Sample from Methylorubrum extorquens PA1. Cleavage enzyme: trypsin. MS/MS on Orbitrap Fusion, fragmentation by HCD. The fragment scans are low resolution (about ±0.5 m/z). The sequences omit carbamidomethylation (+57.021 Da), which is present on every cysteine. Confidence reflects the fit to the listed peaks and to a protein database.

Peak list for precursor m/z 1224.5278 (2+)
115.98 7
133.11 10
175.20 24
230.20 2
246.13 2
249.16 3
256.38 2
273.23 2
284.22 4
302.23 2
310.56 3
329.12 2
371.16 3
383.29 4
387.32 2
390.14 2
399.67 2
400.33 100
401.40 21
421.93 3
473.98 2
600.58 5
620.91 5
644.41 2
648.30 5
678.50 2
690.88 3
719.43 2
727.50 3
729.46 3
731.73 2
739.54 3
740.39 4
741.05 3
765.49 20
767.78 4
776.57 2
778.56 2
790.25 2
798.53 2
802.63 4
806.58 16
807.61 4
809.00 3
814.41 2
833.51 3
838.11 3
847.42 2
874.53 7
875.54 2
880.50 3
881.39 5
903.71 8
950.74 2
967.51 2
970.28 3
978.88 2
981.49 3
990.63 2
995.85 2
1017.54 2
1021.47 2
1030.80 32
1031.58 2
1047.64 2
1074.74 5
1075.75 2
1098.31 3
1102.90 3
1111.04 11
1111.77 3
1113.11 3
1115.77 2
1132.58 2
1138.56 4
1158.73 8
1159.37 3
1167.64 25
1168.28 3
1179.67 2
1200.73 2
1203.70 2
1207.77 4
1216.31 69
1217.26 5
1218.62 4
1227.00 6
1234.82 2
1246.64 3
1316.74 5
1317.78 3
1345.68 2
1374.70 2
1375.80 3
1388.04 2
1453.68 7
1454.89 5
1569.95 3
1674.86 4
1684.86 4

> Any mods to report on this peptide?
Nope.

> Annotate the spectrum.
175.20 y1, 400.33 y3, 678.50 y5, 765.49 y6, 880.50 y7, 1017.54 y8, 1316.74 y11, 1453.68 y12, 727.50 y12 2+, 809.00 y13 2+, 1030.80 y18 2+, 644.41 b6, 1132.58 b10, 1246.64 b11, 1374.70 b12, 383.29 y3-NH3, 371.16 b3-H2O, 814.41 b8-H2O, 967.51 a9, 1218.62 a11, 401.40 y3 13C, 1317.78 y11 13C

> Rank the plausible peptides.
DICPSAMGYHNQGHDSYDPKR
Match probability: 99%
Other possibilities: none in contention

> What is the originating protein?
Methanol dehydrogenase, alpha subunit (mxaF, A0A1P8QPB7), residues 411 to 431 (other genes whose proteins hold it: 1).

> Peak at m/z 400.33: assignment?
You are looking at y3 at m/z 400.33, which corresponds to the last 3 residues (PKR), charge 1+.